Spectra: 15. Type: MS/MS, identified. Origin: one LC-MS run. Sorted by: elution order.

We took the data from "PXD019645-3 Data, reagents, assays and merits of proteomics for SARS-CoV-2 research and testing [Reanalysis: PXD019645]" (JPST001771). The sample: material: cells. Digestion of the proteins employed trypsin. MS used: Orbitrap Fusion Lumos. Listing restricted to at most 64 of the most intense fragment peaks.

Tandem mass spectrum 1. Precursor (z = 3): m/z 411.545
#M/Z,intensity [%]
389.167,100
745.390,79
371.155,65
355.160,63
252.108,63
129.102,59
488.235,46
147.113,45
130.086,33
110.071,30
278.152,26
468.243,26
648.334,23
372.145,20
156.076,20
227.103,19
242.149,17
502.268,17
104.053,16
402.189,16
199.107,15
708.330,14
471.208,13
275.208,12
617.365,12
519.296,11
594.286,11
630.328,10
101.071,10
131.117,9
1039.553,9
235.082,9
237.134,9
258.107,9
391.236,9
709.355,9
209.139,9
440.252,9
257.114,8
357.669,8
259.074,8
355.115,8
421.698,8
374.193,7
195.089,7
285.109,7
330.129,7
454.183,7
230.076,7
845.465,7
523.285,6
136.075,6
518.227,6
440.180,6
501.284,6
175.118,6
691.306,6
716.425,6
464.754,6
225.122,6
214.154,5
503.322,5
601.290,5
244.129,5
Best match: NHHVPEQLMK, high, 99%
Theoretical neutral mass: 1231.6132 Da | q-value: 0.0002
Assignments:
147.113 y1
278.152 y2
391.236 y3
519.296 y4
648.334 y5
745.390 y6
252.108 b2
389.167 b3
195.089 b3^2+
488.235 b4
357.669 b6^2+
421.698 b7^2+
129.102 y1-18
130.086 y1-17
501.284 y4-18
502.268 y4-17
630.328 y5-18
235.082 b2-17
371.155 b3-18
471.208 b4-17
199.107 internal PE-28
209.139 internal HV-28
214.154 internal QL-28
227.103 internal PE
237.134 internal HV
242.149 internal QL
258.107 internal EQ
355.160 internal PEQ
374.193 internal HHV
468.243 internal PEQL
101.071 Imm-Q
104.053 Imm-M
110.071 Imm-H

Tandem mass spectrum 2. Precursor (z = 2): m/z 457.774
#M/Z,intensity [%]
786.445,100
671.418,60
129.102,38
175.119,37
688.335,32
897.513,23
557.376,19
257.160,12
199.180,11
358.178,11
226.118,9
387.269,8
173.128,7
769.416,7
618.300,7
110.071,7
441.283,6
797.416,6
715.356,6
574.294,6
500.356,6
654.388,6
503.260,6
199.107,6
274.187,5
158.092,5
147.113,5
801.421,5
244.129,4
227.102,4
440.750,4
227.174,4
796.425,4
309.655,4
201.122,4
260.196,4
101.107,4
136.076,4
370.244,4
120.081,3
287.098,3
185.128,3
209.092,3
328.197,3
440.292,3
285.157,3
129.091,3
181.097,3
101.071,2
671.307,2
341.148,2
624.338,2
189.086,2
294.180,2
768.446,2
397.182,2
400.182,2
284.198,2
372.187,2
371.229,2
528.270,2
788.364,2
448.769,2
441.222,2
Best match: KDNGLLVR, high, 99%
Theoretical neutral mass: 913.5345 Da | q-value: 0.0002
Assignments:
175.119 y1
274.187 y2
387.269 y3
500.356 y4
557.376 y5
671.418 y6
786.445 y7
244.129 b2
158.092 y1-17
257.160 y2-17
370.244 y3-17
654.388 y6-17
769.416 y7-17
226.118 b2-18
227.102 b2-17
341.148 b3-17
397.182 b4-18
624.338 b6-17
101.107 a1
448.769 precursor-18^2+
199.180 internal LL-28
227.174 internal LL
284.198 internal GLL
285.157 internal NGL
287.098 internal DNG
400.182 internal DNGL

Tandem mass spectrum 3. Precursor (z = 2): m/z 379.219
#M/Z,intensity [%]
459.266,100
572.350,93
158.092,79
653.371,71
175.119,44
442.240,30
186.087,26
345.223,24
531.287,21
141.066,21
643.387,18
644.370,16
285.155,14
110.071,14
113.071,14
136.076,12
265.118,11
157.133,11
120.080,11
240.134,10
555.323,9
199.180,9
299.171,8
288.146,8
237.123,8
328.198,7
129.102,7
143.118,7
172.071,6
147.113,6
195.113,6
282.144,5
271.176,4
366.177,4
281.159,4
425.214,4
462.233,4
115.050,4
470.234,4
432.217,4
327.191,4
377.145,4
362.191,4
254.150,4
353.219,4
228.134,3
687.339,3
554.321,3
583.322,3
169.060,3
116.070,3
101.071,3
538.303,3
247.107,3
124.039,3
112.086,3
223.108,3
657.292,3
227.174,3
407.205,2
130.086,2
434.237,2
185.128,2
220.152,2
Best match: NALNGIR, high, 99%
Theoretical neutral mass: 756.4242 Da | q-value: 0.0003
Assignments:
175.119 y1
345.223 y3
459.266 y4
572.350 y5
643.387 y6
186.087 b2
299.171 b3
470.234 b5
583.322 b6
328.198 y3-17
442.240 y4-17
555.323 y5-17
169.060 b2-17
281.159 b3-18
282.144 b3-17
158.092 a2
271.176 a3
157.133 internal AL-28
172.071 internal NG
185.128 internal AL
228.134 internal LN
285.155 internal LNG
112.086 Imm-R-17

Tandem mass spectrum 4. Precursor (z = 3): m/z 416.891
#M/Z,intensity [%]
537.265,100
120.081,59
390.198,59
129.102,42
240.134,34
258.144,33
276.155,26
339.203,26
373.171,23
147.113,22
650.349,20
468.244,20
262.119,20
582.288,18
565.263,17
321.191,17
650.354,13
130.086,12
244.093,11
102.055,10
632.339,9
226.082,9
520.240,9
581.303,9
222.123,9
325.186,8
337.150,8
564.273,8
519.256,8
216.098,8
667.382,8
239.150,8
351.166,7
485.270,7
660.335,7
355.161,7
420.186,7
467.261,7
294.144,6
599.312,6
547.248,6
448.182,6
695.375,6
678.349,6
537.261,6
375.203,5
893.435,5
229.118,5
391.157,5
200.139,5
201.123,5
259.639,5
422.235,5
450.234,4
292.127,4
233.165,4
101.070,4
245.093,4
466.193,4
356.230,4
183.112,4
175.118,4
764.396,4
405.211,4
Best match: QKVENLFNEK, high, 99%
Theoretical neutral mass: 1247.6510 Da | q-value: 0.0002
Assignments:
147.113 y1
276.155 y2
390.198 y3
537.265 y4
650.349 y5
764.396 y6
893.435 y7
356.230 b3
485.270 b4
599.312 b5
129.102 y1-18
130.086 y1-17
258.144 y2-18
373.171 y3-17
519.256 y4-18
520.240 y4-17
632.339 y5-18
239.150 b2-18
240.134 b2-17
120.081 b2-18^2+
339.203 b3-17
467.261 b4-18
468.244 b4-17
581.303 b5-18
582.288 b5-17
695.375 b6-17
101.070 a1
201.123 internal VE-28
216.098 internal EN-28
226.082 internal EN-18
229.118 internal VE
244.093 internal EN
262.119 internal FN
375.203 internal NLF
391.157 internal FNE
102.055 Imm-E

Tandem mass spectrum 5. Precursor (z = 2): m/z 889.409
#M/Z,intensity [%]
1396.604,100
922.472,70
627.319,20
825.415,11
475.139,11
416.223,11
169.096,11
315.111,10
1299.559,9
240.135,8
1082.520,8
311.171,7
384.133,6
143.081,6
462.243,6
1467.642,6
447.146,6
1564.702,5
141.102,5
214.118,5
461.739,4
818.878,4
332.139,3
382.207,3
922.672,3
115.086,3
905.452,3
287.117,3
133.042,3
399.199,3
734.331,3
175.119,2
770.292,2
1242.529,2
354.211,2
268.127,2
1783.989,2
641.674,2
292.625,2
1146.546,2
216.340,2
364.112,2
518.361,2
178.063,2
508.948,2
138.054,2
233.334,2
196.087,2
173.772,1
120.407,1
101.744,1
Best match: AAAPAPGC[+57.0215]C[+57.0215]PPTPNPGSR, high, 99%
Theoretical neutral mass: 1776.8036 Da | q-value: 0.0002
Assignments:
175.119 y1
416.223 y4
627.319 y6
825.415 y8
922.472 y9
461.739 y9^2+
1242.529 y11
1299.559 y12
1396.604 y13
1467.642 y14
734.331 y14^2+
1564.702 y15
143.081 b2
214.118 b3
311.171 b4
382.207 b5
399.199 y4-17
905.452 y9-17
115.086 a2
354.211 a5
141.102 internal AP-28
169.096 internal AP
240.135 internal AAP
315.111 internal PGC[+57.0215]
475.139 internal PGC[+57.0215]C[+57.0215]
133.042 Imm-C(cam)

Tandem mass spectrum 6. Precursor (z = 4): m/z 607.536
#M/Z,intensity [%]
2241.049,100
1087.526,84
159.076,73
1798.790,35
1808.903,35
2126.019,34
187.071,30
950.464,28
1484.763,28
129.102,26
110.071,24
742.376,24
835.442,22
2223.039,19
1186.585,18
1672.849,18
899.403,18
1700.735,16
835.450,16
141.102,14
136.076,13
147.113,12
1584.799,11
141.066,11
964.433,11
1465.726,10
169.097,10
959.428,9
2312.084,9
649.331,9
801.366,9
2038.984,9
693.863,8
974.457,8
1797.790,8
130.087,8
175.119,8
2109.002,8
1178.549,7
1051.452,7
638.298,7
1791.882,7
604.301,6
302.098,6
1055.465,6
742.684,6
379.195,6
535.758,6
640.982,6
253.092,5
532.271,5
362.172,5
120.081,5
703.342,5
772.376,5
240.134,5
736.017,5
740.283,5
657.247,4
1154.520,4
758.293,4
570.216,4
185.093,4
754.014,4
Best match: DADSTEHSTPSLVHDFRPSSNK, high, 99%
Theoretical neutral mass: 2426.1098 Da | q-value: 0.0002
Assignments:
147.113 y1
532.271 y5
835.442 y7
950.464 y8
1087.526 y9
1186.585 y10
693.863 y12^2+
742.376 y13^2+
1584.799 y14
1808.903 y16
2038.984 y18
2126.019 y19
2241.049 y20
2312.084 y21
187.071 b2
302.098 b3
129.102 y1-18
130.087 y1-17
535.758 y9-17^2+
1791.882 y16-17
2109.002 y19-17
2223.039 y20-18
159.076 a2
185.093 internal PS
253.092 internal HD
649.331 internal PSLVHD
110.071 Imm-H
120.081 Imm-F

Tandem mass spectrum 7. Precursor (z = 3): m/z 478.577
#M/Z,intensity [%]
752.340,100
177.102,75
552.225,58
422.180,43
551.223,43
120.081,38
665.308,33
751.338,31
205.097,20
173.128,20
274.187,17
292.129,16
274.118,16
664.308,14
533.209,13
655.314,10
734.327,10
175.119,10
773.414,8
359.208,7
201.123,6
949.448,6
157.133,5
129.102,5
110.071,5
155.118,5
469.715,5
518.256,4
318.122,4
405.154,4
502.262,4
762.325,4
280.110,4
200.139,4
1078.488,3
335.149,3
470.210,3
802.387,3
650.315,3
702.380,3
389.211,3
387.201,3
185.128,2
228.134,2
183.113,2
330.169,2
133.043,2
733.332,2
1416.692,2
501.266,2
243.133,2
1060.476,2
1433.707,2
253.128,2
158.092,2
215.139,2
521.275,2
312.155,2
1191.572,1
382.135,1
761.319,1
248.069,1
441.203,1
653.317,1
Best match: KNLEFFHEDVR, fairly high, 90%
Theoretical neutral mass: 1432.7099 Da | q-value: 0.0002
Assignments:
175.119 y1
274.187 y2
389.211 y3
518.256 y4
655.314 y5
802.387 y6
949.448 y7
1078.488 y8
1191.572 y9
653.317 y10^2+
158.092 y1-17
1060.476 y8-18
1433.707 precursor
110.071 Imm-H
120.081 Imm-F

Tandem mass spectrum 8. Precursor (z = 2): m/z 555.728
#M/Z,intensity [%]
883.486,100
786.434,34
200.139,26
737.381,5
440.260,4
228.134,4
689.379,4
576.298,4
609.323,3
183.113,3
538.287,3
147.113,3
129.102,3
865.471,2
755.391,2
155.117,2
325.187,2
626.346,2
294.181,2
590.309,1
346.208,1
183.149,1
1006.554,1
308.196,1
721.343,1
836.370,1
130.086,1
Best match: C[+57.0215]NDMMNLGR, fairly high, 90%
Theoretical neutral mass: 1109.4416 Da | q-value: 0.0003
Assignments:
590.309 y5
721.343 y6
836.370 y7

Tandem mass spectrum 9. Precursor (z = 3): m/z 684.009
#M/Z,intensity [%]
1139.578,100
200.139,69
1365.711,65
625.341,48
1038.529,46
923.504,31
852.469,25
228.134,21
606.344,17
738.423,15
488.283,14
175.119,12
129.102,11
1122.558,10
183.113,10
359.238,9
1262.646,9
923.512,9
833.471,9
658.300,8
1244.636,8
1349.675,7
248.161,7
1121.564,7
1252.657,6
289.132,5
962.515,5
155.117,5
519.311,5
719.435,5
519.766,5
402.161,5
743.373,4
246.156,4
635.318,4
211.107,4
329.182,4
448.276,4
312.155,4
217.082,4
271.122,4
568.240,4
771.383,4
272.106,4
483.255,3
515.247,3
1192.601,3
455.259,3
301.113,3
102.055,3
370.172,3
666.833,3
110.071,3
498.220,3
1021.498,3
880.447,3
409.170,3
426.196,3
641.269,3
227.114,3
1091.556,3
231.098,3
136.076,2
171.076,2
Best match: C[+57.0215]KPSQGLSTEENLSASITK, fairly high, 90%
Theoretical neutral mass: 2049.0048 Da | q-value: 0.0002
Assignments:
248.161 y2
448.276 y4
519.311 y5
606.344 y6
719.435 y7
833.471 y8
962.515 y9
1091.556 y10
1192.601 y11
289.132 b2
658.300 b6
771.383 b7
129.102 y1-18
271.122 b2-18
272.106 b2-17
641.269 b6-17
102.055 Imm-E

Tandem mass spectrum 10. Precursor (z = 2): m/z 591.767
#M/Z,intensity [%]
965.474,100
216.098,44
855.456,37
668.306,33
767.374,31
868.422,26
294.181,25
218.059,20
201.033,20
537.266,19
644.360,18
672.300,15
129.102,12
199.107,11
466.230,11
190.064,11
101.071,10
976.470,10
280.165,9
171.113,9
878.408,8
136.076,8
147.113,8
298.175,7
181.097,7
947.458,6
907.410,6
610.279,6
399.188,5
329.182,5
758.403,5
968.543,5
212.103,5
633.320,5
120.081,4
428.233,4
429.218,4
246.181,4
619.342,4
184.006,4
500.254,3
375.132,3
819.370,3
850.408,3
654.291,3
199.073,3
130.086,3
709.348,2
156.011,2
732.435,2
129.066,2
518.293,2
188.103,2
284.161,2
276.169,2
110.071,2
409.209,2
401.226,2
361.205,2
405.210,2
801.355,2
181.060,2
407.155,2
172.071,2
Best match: GC[+57.0215]PTVMAGDFK, high, 99%
Theoretical neutral mass: 1181.5209 Da | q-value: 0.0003
Assignments:
147.113 y1
294.181 y2
409.209 y3
466.230 y4
537.266 y5
668.306 y6
767.374 y7
868.422 y8
965.474 y9
218.059 b2
129.102 y1-18
130.086 y1-17
276.169 y2-18
850.408 y8-18
947.458 y9-18
190.064 a2
101.071 internal AG-28
129.066 internal AG
171.113 internal PT-28
181.097 internal PT-18
199.107 internal PT
280.165 internal PTV-18
298.175 internal PTV
375.132 internal MAGD
429.218 internal PTVM
500.254 internal PTVMA
120.081 Imm-F

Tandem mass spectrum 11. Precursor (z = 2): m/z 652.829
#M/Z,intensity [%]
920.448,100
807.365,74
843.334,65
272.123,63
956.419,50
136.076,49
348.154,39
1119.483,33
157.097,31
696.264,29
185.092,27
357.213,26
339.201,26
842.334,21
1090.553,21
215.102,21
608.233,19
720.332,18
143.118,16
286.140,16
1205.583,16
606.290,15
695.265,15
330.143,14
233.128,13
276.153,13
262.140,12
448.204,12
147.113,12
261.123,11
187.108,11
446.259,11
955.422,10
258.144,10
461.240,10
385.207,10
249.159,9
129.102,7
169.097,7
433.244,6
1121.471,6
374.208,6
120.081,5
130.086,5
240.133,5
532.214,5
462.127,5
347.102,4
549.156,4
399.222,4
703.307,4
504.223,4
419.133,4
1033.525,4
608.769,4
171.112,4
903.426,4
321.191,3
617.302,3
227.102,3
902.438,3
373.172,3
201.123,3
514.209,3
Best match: VDGILSNC[+57.0215]GIEK, high, 99%
Theoretical neutral mass: 1303.6442 Da | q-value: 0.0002
Assignments:
147.113 y1
276.153 y2
446.259 y4
606.290 y5
720.332 y6
807.365 y7
920.448 y8
1033.525 y9
1090.553 y10
1205.583 y11
215.102 b2
272.123 b3
385.207 b4
129.102 y1-18
130.086 y1-17
258.144 y2-18
703.307 y6-17
902.438 y8-18
903.426 y8-17
187.108 a2
357.213 a4
286.140 internal DGI
399.222 internal DGIL
419.133 internal SNC[+57.0215]G

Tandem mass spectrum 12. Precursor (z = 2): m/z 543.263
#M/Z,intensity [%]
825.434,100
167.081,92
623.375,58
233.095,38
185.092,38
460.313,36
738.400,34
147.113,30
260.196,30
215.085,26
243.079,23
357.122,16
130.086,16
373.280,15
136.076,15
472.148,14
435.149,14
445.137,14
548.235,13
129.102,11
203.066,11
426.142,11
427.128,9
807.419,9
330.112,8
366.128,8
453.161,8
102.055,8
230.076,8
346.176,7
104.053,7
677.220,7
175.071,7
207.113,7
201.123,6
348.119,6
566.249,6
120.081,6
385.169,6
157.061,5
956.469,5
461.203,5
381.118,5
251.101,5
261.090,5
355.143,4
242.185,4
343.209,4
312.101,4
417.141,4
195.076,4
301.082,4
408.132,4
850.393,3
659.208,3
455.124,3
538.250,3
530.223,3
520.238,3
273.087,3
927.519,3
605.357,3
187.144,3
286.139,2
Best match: EMSDYSLLK, high, 99%
Theoretical neutral mass: 1084.5111 Da | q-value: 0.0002
Assignments:
147.113 y1
260.196 y2
373.280 y3
460.313 y4
623.375 y5
738.400 y6
825.434 y7
956.469 y8
261.090 b2
348.119 b3
129.102 y1-18
130.086 y1-17
242.185 y2-18
807.419 y7-18
243.079 b2-18
330.112 b3-18
445.137 b4-18
102.055 a1
233.095 a2
175.071 internal SD-28
201.123 internal SL
203.066 internal SD
251.101 internal YS
366.128 internal SDY
453.161 internal SDYS
104.053 Imm-M
136.076 Imm-Y

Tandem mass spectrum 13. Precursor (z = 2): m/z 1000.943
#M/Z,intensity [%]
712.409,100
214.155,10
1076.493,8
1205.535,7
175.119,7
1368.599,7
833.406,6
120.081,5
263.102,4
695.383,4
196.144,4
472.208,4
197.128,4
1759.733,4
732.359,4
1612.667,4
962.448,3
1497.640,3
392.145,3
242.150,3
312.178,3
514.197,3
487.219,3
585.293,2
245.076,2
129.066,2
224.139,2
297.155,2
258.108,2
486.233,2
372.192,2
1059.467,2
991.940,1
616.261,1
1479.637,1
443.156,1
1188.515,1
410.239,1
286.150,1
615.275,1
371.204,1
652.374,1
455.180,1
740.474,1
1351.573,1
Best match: QIFDEYENETFLC[+57.0215]HR, high, 99%
Theoretical neutral mass: 1999.8734 Da | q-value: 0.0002
Assignments:
175.119 y1
312.178 y2
472.208 y3
585.293 y4
732.359 y5
833.406 y6
962.448 y7
1076.493 y8
1205.535 y9
1368.599 y10
1497.640 y11
1612.667 y12
1759.733 y13
242.150 b2
455.180 y3-17
1059.467 y8-17
1188.515 y9-17
1351.573 y10-17
1479.637 y11-18
224.139 b2-18
371.204 b3-18
372.192 b3-17
486.233 b4-18
487.219 b4-17
615.275 b5-18
616.261 b5-17
214.155 a2
991.940 precursor-18^2+
245.076 internal DE
263.102 internal FD
392.145 internal FDE
120.081 Imm-F

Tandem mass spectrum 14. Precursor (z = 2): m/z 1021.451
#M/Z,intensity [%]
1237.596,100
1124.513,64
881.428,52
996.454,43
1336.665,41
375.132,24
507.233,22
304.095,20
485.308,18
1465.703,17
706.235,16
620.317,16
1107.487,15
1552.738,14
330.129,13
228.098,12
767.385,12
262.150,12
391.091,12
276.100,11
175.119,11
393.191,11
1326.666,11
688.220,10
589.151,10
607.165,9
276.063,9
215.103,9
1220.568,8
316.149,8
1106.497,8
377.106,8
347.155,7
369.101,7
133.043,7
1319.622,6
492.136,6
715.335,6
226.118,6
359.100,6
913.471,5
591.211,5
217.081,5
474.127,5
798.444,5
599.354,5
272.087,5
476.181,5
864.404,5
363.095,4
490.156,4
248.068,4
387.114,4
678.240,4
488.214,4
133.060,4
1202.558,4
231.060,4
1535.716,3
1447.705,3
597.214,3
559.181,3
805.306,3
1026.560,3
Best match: VDDC[+57.0215]SEVLQDNFLNMSR, high, 99%
Theoretical neutral mass: 2040.8881 Da | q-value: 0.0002
Assignments:
175.119 y1
262.150 y2
393.191 y3
507.233 y4
620.317 y5
767.385 y6
881.428 y7
996.454 y8
1124.513 y9
1237.596 y10
1336.665 y11
1465.703 y12
1552.738 y13
215.103 b2
330.129 b3
490.156 b4
706.235 b6
805.306 b7
864.404 y7-17
1106.497 y9-18
1107.487 y9-17
1220.568 y10-17
1447.705 y12-18
1535.716 y13-17
559.181 b5-18
688.220 b6-18
678.240 a6
217.081 internal SE
231.060 internal DD
248.068 internal C[+57.0215]S
276.063 internal DC[+57.0215]
316.149 internal SEV
363.095 internal DC[+57.0215]S
391.091 internal DDC[+57.0215]
476.181 internal C[+57.0215]SEV
492.136 internal DC[+57.0215]SE
133.043 Imm-C(cam)

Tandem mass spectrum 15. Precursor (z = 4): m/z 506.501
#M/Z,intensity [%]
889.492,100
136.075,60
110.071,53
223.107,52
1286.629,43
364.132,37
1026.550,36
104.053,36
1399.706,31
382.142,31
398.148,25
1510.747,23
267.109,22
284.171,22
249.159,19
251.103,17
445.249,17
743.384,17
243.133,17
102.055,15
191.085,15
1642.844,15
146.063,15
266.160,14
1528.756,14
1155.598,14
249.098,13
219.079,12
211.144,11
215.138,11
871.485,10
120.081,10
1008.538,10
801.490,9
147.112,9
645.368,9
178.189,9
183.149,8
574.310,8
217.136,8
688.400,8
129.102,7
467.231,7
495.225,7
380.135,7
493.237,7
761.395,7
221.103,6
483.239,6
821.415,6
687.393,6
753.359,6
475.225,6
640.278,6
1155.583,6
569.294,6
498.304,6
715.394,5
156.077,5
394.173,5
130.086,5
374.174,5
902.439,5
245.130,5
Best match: MSYLELMEHPFFTLHK, high, 99%
Theoretical neutral mass: 2021.9743 Da | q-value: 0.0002
Assignments:
147.112 y1
284.171 y2
498.304 y4
645.368 y5
889.492 y7
445.249 y7^2+
1026.550 y8
1155.598 y9
1286.629 y10
1399.706 y11
1528.756 y12
821.415 y13^2+
219.079 b2
382.142 b3
495.225 b4
129.102 y1-18
130.086 y1-17
266.160 y2-18
871.485 y7-18
1008.538 y8-18
569.294 y9-18^2+
1510.747 y12-18
364.132 b3-18
191.085 a2
467.231 a4
215.138 internal TL
217.136 internal LM-28
223.107 internal SY-28
243.133 internal LE
245.130 internal LM
249.098 internal EH-18
251.103 internal SY
267.109 internal EH
374.174 internal ELM
380.135 internal MEH-18
398.148 internal MEH
743.384 internal PFFTLH
102.055 Imm-E
104.053 Imm-M
110.071 Imm-H
120.081 Imm-F
136.075 Imm-Y